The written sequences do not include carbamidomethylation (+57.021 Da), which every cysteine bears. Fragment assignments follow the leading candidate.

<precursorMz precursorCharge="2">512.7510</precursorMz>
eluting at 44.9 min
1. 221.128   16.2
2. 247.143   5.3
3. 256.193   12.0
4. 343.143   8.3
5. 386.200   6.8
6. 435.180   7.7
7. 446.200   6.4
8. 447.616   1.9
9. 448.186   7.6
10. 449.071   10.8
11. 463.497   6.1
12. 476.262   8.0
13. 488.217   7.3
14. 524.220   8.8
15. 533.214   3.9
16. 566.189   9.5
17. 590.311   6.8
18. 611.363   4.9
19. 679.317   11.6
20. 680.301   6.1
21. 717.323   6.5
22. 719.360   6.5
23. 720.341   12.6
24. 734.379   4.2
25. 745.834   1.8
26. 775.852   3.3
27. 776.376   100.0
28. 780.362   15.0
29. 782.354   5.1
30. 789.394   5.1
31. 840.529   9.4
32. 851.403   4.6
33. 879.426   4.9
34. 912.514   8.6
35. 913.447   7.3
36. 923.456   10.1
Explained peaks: y4 (476.262), y5 (590.311), y6 (719.360), y7 (776.376), y8 (923.456), b4 (435.180), a2 (221.128), FGEN internal (448.186), ENLM internal (488.217)
Possible peptides:
1) TFGENLMGR 99%
Mods: none
Intensity explained: 47%
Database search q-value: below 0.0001

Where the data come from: The biological material was derived from Flavobacterium johnsoniae. Conditions of this sample: medium: CYE medium. Digestion protease: trypsin. MS instrument: timsTOF Pro.